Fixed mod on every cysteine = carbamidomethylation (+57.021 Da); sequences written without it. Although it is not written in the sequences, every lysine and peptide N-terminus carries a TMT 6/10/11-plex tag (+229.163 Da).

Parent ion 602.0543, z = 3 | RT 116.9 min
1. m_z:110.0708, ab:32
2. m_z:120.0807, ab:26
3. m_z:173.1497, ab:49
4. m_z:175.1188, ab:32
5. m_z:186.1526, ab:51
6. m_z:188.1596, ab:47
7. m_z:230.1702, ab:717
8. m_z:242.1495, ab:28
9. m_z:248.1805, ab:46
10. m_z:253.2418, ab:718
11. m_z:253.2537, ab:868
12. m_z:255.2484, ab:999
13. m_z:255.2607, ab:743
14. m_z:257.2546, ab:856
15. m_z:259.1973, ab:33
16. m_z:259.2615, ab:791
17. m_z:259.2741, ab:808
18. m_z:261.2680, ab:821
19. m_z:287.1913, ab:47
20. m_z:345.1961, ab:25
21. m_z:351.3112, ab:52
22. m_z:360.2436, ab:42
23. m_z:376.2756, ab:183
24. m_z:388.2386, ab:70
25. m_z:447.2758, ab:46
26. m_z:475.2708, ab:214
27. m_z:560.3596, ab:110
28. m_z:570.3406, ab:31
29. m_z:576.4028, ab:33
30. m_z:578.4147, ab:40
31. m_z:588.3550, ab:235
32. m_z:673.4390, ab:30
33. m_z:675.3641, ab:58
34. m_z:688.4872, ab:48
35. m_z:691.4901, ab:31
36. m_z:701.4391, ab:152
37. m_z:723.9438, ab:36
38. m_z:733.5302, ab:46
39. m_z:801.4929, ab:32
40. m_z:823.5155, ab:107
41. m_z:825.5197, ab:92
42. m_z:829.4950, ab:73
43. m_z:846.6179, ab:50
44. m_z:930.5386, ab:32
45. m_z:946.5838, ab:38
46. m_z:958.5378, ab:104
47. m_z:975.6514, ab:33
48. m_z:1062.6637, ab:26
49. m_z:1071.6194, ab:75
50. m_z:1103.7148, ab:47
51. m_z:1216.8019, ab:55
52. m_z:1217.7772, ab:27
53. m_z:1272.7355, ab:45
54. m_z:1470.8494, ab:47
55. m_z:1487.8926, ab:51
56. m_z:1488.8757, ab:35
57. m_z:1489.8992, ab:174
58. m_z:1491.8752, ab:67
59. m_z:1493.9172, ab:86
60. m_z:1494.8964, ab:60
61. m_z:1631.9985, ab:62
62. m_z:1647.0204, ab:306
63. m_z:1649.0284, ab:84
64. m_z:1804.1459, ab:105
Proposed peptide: GTSILQELKK
ID confidence: probable
Elemental formula: C73[13C]12H149N16[15N]3O22
Calculated monoisotopic mass: 1803.1438 Da
Mass error: -1.5 ppm
Cleavages seen: 9 of 9
Taxon: Mytilus galloprovincialis
Precursor neutral mass: 1803.141 Da
Residues the ladder does not order: none
Assignments: 376.2756 = y1, 733.5302 = y2, 846.6179 = y3, 975.6514 = y4, 1103.7148 = y5, 1216.8019 = y6, 287.1913 = b1, 388.2386 = b2, 475.2708 = b3, 588.3550 = b4, 701.4391 = b5, 829.4950 = b6, 958.5378 = b7, 1071.6194 = b8, 570.3406 = b4-H2O, 259.1973 = a1, 360.2436 = a2, 447.2758 = a3, 560.3596 = a4, 673.4390 = a5, 930.5386 = a7, 1804.1459 = prec, 230.1702 = cleaved tag

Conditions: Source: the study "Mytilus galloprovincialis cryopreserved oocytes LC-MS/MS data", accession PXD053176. The sample under study is from Mytilus galloprovincialis. Experimental condition: material: oocytes; multiplexed conditions: seawater control, DMSO 1.5 M, ethylene glycol 1.5 M, each cryoprotectant with flash freezing or monitored slow freezing; fraction: 7. Protease used: trypsin. Instrument used: LTQ Orbitrap Elite.